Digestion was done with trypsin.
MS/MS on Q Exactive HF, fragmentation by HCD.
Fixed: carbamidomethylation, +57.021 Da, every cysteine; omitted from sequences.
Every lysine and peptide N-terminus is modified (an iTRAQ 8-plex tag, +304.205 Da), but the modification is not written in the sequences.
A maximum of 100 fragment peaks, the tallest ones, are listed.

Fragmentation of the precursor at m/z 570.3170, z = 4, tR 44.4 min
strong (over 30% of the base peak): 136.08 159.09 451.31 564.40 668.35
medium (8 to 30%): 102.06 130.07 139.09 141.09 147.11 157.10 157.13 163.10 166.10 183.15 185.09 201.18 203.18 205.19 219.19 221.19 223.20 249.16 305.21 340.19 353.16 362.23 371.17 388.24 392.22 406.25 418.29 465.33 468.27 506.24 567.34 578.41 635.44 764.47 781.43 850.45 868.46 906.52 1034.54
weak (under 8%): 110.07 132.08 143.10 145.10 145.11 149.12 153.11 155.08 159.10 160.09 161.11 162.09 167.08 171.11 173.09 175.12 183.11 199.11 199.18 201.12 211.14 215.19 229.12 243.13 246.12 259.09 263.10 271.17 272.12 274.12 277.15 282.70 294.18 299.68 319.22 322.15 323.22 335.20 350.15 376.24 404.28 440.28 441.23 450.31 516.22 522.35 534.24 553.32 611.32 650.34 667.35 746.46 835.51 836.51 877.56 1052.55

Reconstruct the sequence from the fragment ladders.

The 4+ precursor ion, m/z 570.3170, has neutral mass 2277.239 Da.

y series | from C-terminus | start H2O + H+ (19.018):
y1 451.31: +432.29 = K(+304.21)
y2 564.40: +113.09 = L/I
y3 635.44: +71.04 = A
y4 764.47: +129.03 = E
y5 877.56: +113.09 = L/I
The whole peptide (MH+) lies 1400.69 above the last y ion, matching an unresolved gap

b ladder, read from the N-terminal end, beginning with a proton (1.007):
b1 406.25: +405.24 = T with the terminal +304.21
b2 553.32: +147.07 = F
b3 668.35: +115.03 = D
b4 781.43: +113.08 = L/I
b5 868.46: +87.03 = S
b7 1052.55: +184.09 = tentatively P + S, order unknown

Across the two ladders, b 1052.55 to the complement of y 877.56: 349.14 = tentatively W + Y, order unknown

Putting the steps together: TFDLS[184.09][349.14]LEALK. This is not a full sequence. Mass does not tell L from I, so L stands for either.

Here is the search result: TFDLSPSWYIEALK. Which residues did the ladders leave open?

PS accounts for the 184.09 gap (calc. 184.085).
WY accounts for the 349.14 gap (calc. 349.143).
Calculated mass 2277.251 Da; observed 2277.239 Da.

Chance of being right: 0.99
Peak assignments: 451.31 -> y1; 564.40 -> y2; 282.70 -> y2++; 635.44 -> y3; 764.47 -> y4; 877.56 -> y5; 406.25 -> b1; 553.32 -> b2; 668.35 -> b3; 781.43 -> b4; 868.46 -> b5; 1052.55 -> b7; 746.46 -> y4-H2O; 650.34 -> b3-H2O; 850.45 -> b5-H2O; 1034.54 -> b7-H2O; 157.10 -> internal SP-CO; 167.08 -> internal SP-H2O; 183.11 -> internal LS-H2O; 185.09 -> internal SP; 201.12 -> internal LS; 229.12 -> internal DL; 243.13 -> internal IE; 249.16 -> internal YI-CO; 263.10 -> internal FD; 274.12 -> internal SW; 277.15 -> internal YI; 322.15 -> internal WY-CO; 350.15 -> internal WY; 102.06 -> Imm-E; 136.08 -> Imm-Y; 159.09 -> Imm-W; 305.21 -> whole tag